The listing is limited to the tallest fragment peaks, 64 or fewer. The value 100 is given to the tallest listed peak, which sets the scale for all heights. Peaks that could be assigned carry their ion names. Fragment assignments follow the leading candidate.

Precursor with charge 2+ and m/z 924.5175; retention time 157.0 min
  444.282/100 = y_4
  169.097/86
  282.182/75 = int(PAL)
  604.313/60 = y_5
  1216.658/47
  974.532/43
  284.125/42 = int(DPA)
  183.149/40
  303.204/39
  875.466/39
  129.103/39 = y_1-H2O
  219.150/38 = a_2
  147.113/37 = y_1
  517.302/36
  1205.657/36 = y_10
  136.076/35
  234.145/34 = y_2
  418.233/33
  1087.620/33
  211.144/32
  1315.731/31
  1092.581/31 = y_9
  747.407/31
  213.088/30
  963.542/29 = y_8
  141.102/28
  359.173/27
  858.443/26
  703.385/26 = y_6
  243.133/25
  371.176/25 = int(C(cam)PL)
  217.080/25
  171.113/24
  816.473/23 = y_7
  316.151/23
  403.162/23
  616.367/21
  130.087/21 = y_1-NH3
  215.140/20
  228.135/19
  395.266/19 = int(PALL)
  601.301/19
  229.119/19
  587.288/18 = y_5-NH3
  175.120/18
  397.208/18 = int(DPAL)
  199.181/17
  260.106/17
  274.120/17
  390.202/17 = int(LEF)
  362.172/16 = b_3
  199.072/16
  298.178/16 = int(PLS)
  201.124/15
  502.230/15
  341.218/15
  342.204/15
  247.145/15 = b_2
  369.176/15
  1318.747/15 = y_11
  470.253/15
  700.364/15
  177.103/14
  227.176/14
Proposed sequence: VFDPALLEFLVC(cam)PLSK
Reliability: confident
Modified residues: carbamidomethylation on C12
Precursor error: +16.3 ppm
Backbone bonds with an ion: 12 of 15
Source protein: Protein preY, mitochondrial (PYURF, A0ABI7ZAL7)
Taxon: Felis catus
Observed mass: 1847.020 Da
Order not shown by the fragments: V1-F2, P4-A5, P13-L14
Looks chimeric with: LGFSEVELVQMVVDGVK, 2+, precursor 925.00. Ions: b_2 171.113, y_3 303.204, y_4 418.233, y_5 517.302, y_6 616.367, y_7 747.407, y_8 875.466, y_9 974.532, y_10 1087.620, y_11 1216.658, y_12 1315.731

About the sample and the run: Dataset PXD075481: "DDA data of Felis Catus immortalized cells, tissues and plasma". Origin (species): Felis catus. Tissue homogenized in 8 M urea, reduced (TCEP), alkylated (iodoacetamide), trypsin digested, C18 cleaned; nanoLC DDA on Q Exactive HF, mostly 4 h gradients, three replicate runs per tissue. Sample details: material: brain tissue; health: healthy. Proteolysis was carried out with trypsin. The instrument was Q Exactive HF, and the fragmentation method was HCD.